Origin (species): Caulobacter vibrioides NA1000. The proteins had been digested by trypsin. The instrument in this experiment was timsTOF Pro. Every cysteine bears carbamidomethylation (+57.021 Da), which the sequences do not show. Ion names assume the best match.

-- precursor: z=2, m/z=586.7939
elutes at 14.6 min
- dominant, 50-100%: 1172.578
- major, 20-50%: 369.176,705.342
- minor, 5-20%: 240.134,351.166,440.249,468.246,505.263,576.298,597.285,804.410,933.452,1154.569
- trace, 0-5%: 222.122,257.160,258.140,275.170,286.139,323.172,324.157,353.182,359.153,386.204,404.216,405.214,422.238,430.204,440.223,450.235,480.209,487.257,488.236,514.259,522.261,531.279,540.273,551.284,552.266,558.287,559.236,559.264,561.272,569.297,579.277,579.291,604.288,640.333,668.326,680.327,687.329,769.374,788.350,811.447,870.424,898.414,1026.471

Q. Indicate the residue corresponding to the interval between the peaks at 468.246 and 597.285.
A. The difference is 129.039, which corresponds to glutamate (E), residue mass 129.043.

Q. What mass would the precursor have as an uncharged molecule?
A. 1171.573 Da [(m/z − 1.00728) × 2].

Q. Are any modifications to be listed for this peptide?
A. Yes, this peptide carries cyclisation to pyroglutamate on the N-terminus.

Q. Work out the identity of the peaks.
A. 275.170 -> y2; 404.216 -> y3; 505.263 -> y4; 576.298 -> y5; 705.342 -> y6; 804.410 -> y7; 933.452 -> y8; 531.279 -> y9++; 240.134 -> b2; 369.176 -> b3; 468.246 -> b4; 597.285 -> b5; 668.326 -> b6; 769.374 -> b7; 898.414 -> b8; 1026.471 -> b9; 257.160 -> y2-H2O; 386.204 -> y3-H2O; 487.257 -> y4-H2O; 488.236 -> y4-NH3; 558.287 -> y5-H2O; 687.329 -> y6-H2O; 222.122 -> b2-H2O; 351.166 -> b3-H2O; 450.235 -> b4-H2O; 579.277 -> b5-H2O; 440.249 -> a4; 569.297 -> a5; 640.333 -> a6; 870.424 -> a8; 1172.578 -> parent; 359.153 -> TEQ internal

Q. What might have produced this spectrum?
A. [-17.0265]-QKEVEATEQK - 0.99

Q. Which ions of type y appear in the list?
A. y2, y3, y4, y5, y6, y7, y8 and y9.

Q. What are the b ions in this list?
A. b2, b3, b4, b5, b6, b7, b8 and b9.

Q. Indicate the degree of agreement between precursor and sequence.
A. The m/z calculates to 586.7933, so the error is +1.0 ppm.